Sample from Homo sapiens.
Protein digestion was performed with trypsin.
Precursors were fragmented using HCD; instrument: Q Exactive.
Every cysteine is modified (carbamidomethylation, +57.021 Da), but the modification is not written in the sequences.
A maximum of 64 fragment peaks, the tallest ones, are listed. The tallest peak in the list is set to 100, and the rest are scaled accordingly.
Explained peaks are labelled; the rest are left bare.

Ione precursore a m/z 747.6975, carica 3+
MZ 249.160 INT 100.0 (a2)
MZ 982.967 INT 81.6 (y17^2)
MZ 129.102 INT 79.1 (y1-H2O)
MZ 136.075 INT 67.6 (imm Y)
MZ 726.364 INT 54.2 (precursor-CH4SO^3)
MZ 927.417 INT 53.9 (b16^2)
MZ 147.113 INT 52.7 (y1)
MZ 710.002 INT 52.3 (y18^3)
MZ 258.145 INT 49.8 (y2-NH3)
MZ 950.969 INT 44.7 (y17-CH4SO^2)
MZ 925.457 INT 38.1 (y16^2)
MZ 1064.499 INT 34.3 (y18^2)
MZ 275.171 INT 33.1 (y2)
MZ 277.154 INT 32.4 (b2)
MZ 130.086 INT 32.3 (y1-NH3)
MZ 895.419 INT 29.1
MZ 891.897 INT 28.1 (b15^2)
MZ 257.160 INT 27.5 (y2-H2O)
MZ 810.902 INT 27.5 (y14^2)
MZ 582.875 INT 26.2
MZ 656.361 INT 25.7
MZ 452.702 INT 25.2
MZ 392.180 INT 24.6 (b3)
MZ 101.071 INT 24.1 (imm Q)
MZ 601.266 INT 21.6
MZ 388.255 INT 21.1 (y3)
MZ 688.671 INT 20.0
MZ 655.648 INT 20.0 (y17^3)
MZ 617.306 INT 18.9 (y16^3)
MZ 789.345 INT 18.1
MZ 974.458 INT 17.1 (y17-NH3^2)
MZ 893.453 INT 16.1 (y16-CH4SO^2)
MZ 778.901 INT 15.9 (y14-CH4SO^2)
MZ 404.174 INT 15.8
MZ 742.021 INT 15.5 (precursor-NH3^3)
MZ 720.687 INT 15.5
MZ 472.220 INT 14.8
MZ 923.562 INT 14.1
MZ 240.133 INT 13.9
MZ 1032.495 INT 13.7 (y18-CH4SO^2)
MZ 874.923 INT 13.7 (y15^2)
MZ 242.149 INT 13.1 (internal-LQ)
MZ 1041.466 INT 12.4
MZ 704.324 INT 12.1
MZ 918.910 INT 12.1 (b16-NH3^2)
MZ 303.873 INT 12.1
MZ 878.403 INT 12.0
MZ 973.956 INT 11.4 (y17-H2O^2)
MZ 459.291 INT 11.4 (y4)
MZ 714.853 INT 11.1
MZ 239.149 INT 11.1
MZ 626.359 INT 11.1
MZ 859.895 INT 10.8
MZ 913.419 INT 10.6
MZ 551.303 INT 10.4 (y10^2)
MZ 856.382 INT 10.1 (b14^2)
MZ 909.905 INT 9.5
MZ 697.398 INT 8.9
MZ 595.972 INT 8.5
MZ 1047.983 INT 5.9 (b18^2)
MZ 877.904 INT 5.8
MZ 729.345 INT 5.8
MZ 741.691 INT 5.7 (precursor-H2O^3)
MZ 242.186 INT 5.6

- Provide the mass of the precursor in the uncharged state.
  (m/z − 1.00728) × 3 = 2240.071 Da.

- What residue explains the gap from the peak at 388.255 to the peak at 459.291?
  The peaks are 71.036 apart, matching alanine (A) with residue mass 71.037.

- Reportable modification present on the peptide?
  Yes, as follows: oxidation on M8.

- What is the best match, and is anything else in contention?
  IYDTQKEM[Oxidation]DREASQAALQK
Confidence: very strong
Lower-ranked matches: none